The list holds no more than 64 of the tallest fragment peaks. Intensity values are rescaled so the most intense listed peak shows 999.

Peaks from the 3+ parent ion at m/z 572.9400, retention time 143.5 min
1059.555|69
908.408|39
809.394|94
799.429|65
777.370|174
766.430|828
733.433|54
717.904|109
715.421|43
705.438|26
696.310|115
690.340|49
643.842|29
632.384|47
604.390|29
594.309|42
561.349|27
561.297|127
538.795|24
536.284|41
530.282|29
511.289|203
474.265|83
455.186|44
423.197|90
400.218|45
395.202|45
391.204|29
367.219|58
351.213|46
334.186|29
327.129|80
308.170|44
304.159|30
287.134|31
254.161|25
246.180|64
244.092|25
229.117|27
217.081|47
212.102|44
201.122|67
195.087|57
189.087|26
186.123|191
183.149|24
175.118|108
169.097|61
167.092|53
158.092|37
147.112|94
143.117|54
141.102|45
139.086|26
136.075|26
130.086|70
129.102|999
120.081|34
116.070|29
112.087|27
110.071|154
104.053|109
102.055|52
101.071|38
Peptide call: DLGHIC(cam)IMSESGIER
How sure: very strong
Modified residues: carbamidomethylation on C6
Monoisotopic mass: 1715.7971 Da
Precursor mass error: +0.6 ppm
Share of listed intensity explained: 30%
Bonds covered: 11 of 14
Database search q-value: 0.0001
Protein: Hypoxanthine phosphoribosyltransferase (bma-hprt-1, A0A0H5S2S1)
Species: Brugia malayi
Precursor neutral mass: 1715.798 Da
Residues whose order the peaks leave open: D1-L2, G3-H4, G12-I13
Fragment ions:
1059.555|69 = ?
908.408|39 = y8
809.394|94 = b7
799.429|65 = ?
777.370|174 = y7
766.430|828 = ?
733.433|54 = ?
717.904|109 = ?
715.421|43 = ?
705.438|26 = ?
696.310|115 = b6
690.340|49 = y6
643.842|29 = ?
632.384|47 = ?
604.390|29 = ?
594.309|42 = ?
561.349|27 = ?
561.297|127 = y5
538.795|24 = ?
536.284|41 = b5
530.282|29 = ?
511.289|203 = ?
474.265|83 = y4
455.186|44 = ?
423.197|90 = b4
400.218|45 = y3-NH3
395.202|45 = a4
391.204|29 = ?
367.219|58 = ?
351.213|46 = ?
334.186|29 = ?
327.129|80 = ?
308.170|44 = internal LGH
304.159|30 = y2
287.134|31 = y2-NH3
254.161|25 = ?
246.180|64 = ?
244.092|25 = ?
229.117|27 = b2
217.081|47 = ?
212.102|44 = b4++
201.122|67 = a2
195.087|57 = ?
189.087|26 = ?
186.123|191 = ?
183.149|24 = ?
175.118|108 = y1
169.097|61 = ?
167.092|53 = ?
158.092|37 = y1-NH3
147.112|94 = ?
143.117|54 = ?
141.102|45 = ?
139.086|26 = ?
136.075|26 = ?
130.086|70 = ?
129.102|999 = ?
120.081|34 = ?
116.070|29 = ?
112.087|27 = imm. R-NH3
110.071|154 = imm. H
104.053|109 = imm. M
102.055|52 = imm. E
101.071|38 = ?

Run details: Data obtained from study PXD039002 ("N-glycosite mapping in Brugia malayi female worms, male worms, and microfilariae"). Origin (species): Brugia malayi. Proteins were subjected to digestion with trypsin. MS instrument: Q Exactive.